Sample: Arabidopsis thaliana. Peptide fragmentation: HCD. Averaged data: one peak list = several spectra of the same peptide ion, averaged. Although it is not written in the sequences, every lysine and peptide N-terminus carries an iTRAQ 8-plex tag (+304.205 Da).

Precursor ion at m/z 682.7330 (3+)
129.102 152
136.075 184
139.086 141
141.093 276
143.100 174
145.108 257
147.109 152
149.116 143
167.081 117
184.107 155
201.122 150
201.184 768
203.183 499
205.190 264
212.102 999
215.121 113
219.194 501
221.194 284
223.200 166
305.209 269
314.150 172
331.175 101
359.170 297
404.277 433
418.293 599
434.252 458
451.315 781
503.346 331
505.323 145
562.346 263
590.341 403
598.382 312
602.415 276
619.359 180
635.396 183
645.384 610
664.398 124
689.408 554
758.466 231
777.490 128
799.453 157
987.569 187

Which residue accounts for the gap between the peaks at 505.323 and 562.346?
The distance between the peaks is 57.023, which fits the residue mass of glycine (G), 57.021.

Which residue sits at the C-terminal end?
Lysine, K.

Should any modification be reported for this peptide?
Negative.

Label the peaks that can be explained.
y1 (451.32), y2 (598.38), y4 (799.45), b1 (418.29), b2 (505.32), b3 (562.35), b7 (987.57), b4-H2O (645.38), b5-H2O (758.47), int(PNF) (359.17), whole tag (305.21)

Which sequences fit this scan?
LSGTIPNFLSNFK
Chance of being right: 99%

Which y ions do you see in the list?
y1, y2 and y4.